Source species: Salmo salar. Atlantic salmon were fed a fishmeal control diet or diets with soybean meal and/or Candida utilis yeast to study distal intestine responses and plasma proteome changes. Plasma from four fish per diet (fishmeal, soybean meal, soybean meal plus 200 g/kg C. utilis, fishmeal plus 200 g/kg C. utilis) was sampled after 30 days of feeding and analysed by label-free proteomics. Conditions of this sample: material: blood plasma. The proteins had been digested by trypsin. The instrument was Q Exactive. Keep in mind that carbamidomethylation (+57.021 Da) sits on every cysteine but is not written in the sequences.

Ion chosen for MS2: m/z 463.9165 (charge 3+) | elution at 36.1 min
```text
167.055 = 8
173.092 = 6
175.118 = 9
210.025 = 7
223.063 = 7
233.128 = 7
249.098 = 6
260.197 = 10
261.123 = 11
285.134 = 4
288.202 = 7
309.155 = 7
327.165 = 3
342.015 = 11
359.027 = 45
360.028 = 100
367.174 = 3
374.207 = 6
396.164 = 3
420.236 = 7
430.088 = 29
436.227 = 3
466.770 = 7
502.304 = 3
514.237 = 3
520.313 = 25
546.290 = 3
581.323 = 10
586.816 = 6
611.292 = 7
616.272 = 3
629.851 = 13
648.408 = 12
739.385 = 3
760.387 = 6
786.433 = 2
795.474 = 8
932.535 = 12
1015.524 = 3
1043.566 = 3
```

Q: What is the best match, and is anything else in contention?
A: MPTQHFKPYLK
Confidence in the match: 0.99

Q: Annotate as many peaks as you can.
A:
520.313 y_4
629.851 y_10++
932.535 y_7
648.408 y_5
260.197 y_2
581.323 y_9++
795.474 y_6
420.236 y_10+++
309.155 int(PTQ-H2O)
611.292 int(PTQHF)
466.770 y_7++
374.207 int(PYL)
502.304 y_4-H2O
514.237 int(TQHF)
327.165 int(PTQ)
367.174 int(TQH)
739.385 int(PTQHFK)
1043.566 y_8-NH3